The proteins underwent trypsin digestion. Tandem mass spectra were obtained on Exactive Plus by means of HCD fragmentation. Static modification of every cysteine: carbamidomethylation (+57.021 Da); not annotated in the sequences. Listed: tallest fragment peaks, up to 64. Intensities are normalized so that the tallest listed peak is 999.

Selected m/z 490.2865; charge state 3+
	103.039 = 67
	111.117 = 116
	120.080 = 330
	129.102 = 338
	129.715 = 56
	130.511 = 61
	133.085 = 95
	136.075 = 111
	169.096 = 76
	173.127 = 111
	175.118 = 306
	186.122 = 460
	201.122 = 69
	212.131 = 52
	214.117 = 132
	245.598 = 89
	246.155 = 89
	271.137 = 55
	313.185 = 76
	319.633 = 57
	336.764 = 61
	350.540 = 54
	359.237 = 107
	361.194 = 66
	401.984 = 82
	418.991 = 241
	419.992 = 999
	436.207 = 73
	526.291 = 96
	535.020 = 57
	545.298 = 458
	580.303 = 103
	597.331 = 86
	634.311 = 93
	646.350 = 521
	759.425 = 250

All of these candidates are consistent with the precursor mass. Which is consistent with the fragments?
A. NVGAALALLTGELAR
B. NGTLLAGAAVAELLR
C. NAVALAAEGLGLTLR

(A)

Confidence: 0.99
Annotated peaks: y1 (175.118), y2 (246.155), y3 (359.237), y5 (545.298), y6 (646.350), y7 (759.425), b2 (214.117), b3 (271.137), b6 (526.291), b7 (597.331), b7-NH3 (580.303), a2 (186.122), int. GAAL (313.185)